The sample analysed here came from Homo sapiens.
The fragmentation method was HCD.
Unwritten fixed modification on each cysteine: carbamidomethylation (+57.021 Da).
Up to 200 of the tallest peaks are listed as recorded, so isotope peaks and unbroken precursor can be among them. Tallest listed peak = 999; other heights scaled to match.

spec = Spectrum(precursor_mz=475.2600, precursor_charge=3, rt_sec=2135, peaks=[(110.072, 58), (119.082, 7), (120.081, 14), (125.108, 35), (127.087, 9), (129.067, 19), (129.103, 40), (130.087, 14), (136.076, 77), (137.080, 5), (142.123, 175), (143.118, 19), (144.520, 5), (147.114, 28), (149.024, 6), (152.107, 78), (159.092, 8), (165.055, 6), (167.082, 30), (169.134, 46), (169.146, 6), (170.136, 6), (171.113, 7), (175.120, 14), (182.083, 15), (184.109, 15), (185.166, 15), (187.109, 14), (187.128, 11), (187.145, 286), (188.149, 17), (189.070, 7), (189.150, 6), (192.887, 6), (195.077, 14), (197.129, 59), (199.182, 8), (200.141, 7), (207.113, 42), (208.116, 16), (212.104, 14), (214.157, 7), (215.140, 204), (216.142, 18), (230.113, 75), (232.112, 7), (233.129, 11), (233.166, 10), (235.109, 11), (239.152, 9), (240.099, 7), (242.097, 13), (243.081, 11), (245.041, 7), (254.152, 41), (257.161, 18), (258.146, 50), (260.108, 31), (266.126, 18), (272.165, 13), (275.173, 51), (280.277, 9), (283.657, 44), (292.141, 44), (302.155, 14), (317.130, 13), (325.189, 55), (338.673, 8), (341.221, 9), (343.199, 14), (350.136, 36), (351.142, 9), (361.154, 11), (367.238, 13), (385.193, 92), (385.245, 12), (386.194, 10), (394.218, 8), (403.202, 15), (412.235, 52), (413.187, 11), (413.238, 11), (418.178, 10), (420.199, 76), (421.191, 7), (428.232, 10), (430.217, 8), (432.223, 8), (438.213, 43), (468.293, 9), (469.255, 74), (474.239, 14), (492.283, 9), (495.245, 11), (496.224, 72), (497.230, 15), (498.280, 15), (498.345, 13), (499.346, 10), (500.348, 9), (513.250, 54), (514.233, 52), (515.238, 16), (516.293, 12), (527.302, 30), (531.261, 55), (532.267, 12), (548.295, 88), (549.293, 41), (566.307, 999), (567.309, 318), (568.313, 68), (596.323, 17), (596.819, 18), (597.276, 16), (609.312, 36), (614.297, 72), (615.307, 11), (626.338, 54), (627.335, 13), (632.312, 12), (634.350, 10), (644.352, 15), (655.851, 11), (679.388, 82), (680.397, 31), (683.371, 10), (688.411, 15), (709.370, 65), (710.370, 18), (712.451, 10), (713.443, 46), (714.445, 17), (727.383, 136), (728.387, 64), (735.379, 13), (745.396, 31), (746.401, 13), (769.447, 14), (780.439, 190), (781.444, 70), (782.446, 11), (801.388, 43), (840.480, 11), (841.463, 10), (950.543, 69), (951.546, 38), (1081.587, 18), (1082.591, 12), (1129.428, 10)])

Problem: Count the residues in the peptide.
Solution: The peptide is 13 residues long.

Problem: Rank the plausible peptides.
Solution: LTQMGITLPGHQK
Reliability: probable, 90%

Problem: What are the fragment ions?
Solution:
| m/z | ion |
|---|---|
| 147.114 | y1 |
| 275.173 | y2 |
| 412.235 | y3 |
| 469.255 | y4 |
| 566.307 | y5 |
| 283.657 | y5++ |
| 679.388 | y6 |
| 780.439 | y7 |
| 950.543 | y9 |
| 1081.587 | y10 |
| 655.851 | y12++ |
| 215.140 | b2 |
| 343.199 | b3 |
| 531.261 | b5 |
| 644.352 | b6 |
| 745.396 | b7 |
| 129.103 | y1-H2O |
| 130.087 | y1-NH3 |
| 257.161 | y2-H2O |
| 258.146 | y2-NH3 |
| 394.218 | y3-H2O |
| 596.323 | y11-H2O++ |
| 596.819 | y11-NH3++ |
| 197.129 | b2-H2O |
| 325.189 | b3-H2O |
| 513.250 | b5-H2O |
| 514.233 | b5-NH3 |
| 626.338 | b6-H2O |
| 727.383 | b7-H2O |
| 187.145 | a2 |
| 143.118 | int GI-CO |
| 171.113 | int GI |
| 189.070 | int MG |
| 212.104 | int TQ-H2O |
| 230.113 | int TQ |
| 232.112 | int QM-CO |
| 260.108 | int QM |
| 266.126 | int HQ |
| 292.141 | int PGH |
| 302.155 | int MGI |
| 317.130 | int QMG |
| 361.154 | int TQM |
| 385.245 | int GITL |
| 403.202 | int MGIT |
| 418.178 | int TQMG |
| 420.199 | int PGHQ |
| 430.217 | int QMGI |
| 110.072 | immonium H |
| 188.149 | a2 iso1 |
| 216.142 | b2 iso1 |
| 413.238 | y3 iso1 |
| 515.238 | b5-NH3 iso1 |
| 532.267 | b5 iso1 |
| 567.309 | y5 iso1 |
| 568.313 | y5 iso2 |
| 627.335 | b6-H2O iso1 |
| 680.397 | y6 iso1 |
| 728.387 | b7-H2O iso1 |
| 746.401 | b7 iso1 |
| 781.444 | y7 iso1 |
| 782.446 | y7 iso2 |
| 951.546 | y9 iso1 |
| 1082.591 | y10 iso1 |